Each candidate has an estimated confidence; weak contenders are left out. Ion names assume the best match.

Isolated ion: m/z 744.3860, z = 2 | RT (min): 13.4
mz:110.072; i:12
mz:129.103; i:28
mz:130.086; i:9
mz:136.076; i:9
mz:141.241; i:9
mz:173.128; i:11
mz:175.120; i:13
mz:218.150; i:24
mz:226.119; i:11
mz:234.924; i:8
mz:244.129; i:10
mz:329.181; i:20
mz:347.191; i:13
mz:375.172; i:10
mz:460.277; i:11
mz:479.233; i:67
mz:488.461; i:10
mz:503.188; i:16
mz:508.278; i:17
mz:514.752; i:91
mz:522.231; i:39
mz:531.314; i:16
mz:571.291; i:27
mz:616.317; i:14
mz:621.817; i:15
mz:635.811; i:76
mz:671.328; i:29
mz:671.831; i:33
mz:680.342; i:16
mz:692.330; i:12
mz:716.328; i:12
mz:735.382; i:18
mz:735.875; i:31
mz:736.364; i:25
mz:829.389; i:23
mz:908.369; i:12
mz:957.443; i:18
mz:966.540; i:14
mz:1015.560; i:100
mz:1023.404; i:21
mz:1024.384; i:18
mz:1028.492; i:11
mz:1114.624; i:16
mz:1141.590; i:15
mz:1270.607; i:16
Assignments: {"218.150": "y2", "347.191": "y3", "460.277": "y4", "531.314": "y5", "966.540": "y9", "522.231": "b4", "692.330": "b6", "829.389": "b7", "957.443": "b8", "479.233": "b8++", "1028.492": "b9", "514.752": "b9++", "1141.590": "b10", "571.291": "b10++", "1270.607": "b11", "635.811": "b11++", "671.328": "b12++", "129.103": "y1-H2O", "130.086": "y1-NH3", "329.181": "y3-H2O", "735.382": "p-H2O++", "735.875": "p-NH3++", "110.072": "imm. H", "136.076": "imm. Y", "671.831": "b12++ M+1"}
Best candidate: RYSDGLHQAIEAK
Est. probability: 99%
Modified residues: none
Elemental formula: C64H102N20O21
Calculated monoisotopic mass: 1486.7528 Da
Bonds covered: 8 of 12
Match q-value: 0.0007
Neutral mass: 1486.757 Da
Order taken from the database: R1-D4, G5-L6

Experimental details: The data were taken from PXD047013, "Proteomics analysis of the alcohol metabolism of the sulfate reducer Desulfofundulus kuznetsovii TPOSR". Sample origin: Desulfofundulus sp. TPOSR. Conditions of this sample: strain: TPOSR (DSM 110707); genome: GCF_011393055.1; material: cells; treatment: methanol (20 mM) as electron donor; time: mid-exponential phase. Proteolytic enzyme: trypsin. Instrument: Orbitrap Exploris 480, HCD.